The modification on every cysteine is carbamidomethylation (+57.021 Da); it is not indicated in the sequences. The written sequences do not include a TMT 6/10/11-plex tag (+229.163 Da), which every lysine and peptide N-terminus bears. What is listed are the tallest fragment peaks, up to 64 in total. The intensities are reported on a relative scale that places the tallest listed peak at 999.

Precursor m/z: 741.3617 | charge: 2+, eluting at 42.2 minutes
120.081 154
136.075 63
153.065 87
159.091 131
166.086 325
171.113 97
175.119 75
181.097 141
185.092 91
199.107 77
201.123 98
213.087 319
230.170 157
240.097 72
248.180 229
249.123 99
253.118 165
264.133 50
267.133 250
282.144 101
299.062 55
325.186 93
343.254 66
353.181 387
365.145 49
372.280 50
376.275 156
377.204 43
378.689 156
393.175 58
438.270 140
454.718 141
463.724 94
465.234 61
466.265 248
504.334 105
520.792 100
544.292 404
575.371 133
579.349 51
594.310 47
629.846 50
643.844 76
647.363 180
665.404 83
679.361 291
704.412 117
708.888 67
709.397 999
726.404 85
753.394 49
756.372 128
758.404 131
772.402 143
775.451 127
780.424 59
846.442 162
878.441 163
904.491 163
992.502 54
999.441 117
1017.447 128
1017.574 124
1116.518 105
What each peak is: 166.086 -> y1 | 253.118 -> y2 | 544.292 -> b3 | 756.372 -> b5 | 1017.447 -> b7 | 1116.518 -> b8 | 999.441 -> b7-H2O | 120.081 -> imm F | 230.170 -> intact tag
Best match: DAQPDCTVISF
Est. probability: 0.99
Calculated mass: 1480.7071 Da; Bond coverage: 6 of 10; Protein: Amino acid ABC transporter substrate-binding protein (DQK91_12575, A0A6P1ZHA6); Residues: 158-168; Specificity: one end was not made by the enzyme

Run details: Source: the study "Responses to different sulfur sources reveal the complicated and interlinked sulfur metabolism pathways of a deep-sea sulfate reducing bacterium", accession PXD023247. The sample comes from Oceanidesulfovibrio marinus. Sample conditions: run type: fraction series; strain: CS1; material: cells. Peptides were produced with trypsin as the protease. Spectra from Q Exactive Plus, fragmentation method HCD.